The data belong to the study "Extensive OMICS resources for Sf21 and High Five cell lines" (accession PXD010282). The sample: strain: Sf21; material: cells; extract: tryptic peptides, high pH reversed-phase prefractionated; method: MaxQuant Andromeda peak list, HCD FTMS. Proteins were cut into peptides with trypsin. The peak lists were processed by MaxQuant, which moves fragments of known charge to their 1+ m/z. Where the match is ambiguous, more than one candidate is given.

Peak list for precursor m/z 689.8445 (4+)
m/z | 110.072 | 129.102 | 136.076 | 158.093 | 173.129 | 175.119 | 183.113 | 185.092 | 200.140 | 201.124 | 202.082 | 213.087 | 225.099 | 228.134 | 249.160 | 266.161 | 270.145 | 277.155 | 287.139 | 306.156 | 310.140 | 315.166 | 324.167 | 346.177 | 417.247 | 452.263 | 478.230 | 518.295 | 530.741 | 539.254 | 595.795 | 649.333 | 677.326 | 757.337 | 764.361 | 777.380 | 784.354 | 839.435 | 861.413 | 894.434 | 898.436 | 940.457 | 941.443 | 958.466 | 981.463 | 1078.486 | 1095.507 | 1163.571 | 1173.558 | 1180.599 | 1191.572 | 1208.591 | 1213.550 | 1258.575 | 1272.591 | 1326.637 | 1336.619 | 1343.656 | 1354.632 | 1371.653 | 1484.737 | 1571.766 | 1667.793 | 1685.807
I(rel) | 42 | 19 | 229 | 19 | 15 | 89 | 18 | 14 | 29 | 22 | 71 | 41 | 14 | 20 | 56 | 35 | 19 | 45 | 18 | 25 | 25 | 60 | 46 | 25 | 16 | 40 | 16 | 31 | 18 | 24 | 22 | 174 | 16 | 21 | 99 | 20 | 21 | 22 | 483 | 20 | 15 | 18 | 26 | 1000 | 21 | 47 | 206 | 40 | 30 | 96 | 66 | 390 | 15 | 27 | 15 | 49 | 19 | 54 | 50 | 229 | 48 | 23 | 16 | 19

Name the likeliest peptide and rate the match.
VSHKPDTESNLYISNLPPDMTLER [99%]

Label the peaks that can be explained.
y1: 175.12
y3: 417.25
y4: 518.30
y5: 649.33
y6: 764.36
y7: 861.41
y8: 958.47
b3: 324.17
b4: 452.26
b8: 894.43
b9: 981.46
b10: 1095.51
b11: 1208.59
b12: 1371.65
b13: 1484.74
b14: 1571.77
b15: 1685.81
y1-NH3: 158.09
y8-H2O: 940.46
y8-NH3: 941.44
b3-H2O: 306.16
b10-NH3: 1078.49
b10-H2O^2+: 539.25
b11-NH3: 1191.57
b11-H2O^2+: 595.80
b12-NH3: 1354.63
b12-H2O^2+: 677.33
b14-H2O^2+: 777.38
b15-H2O: 1667.79
a11: 1180.60
a12: 1343.66
IS-CO internal: 173.13
IS-H2O internal: 183.11
PD-CO internal: 185.09
NL-CO internal: 200.14
IS internal: 201.12
SN internal: 202.08
PD internal: 213.09
SH internal: 225.10
NL internal: 228.13
LY-CO internal: 249.16
HK internal: 266.16
LY internal: 277.16
PPD internal: 310.14
SNL internal: 315.17
MTL internal: 346.18
SNLY internal: 478.23
H immonium: 110.07
Y immonium: 136.08

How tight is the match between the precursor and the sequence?
Using the theoretical m/z of 689.8445, one obtains an error of +0.1 ppm.